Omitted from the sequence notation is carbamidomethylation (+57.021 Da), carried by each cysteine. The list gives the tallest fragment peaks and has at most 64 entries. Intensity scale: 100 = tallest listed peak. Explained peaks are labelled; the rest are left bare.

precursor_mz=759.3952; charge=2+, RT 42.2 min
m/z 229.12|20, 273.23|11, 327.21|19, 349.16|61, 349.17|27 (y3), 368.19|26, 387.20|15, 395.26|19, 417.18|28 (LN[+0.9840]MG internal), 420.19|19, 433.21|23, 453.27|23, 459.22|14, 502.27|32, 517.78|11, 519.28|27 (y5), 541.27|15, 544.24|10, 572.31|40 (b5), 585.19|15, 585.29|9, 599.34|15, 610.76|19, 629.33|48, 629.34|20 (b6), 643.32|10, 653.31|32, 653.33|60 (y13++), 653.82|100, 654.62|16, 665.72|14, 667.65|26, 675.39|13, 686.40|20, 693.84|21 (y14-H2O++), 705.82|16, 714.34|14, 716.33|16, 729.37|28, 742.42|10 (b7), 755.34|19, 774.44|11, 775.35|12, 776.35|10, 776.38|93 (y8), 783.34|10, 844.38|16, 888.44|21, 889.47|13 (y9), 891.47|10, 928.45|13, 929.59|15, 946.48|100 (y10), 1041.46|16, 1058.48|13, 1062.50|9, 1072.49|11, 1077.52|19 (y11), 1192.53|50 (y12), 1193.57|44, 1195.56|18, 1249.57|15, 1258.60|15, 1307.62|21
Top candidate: IVLN[+0.9840]MGIGEAVADSK - 0.99
PTMs: deamidation on N4
Elemental formula: C65H112N16O23S
Precursor mass error: -3.2 ppm
Matched intensity: 33%
Cleavages seen: 8 of 14
Species: Caulobacter vibrioides
Measured neutral mass: 1516.776 Da
Order taken from the database: I1-V2, G8-A10, V11-A12, D13-K15

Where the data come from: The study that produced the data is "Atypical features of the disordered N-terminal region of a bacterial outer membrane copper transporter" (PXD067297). Taxon: Caulobacter vibrioides NA1000. The sample: strain: NA1000; medium: PYE. The digestion used trypsin. Mass spectrometer: timsTOF Pro.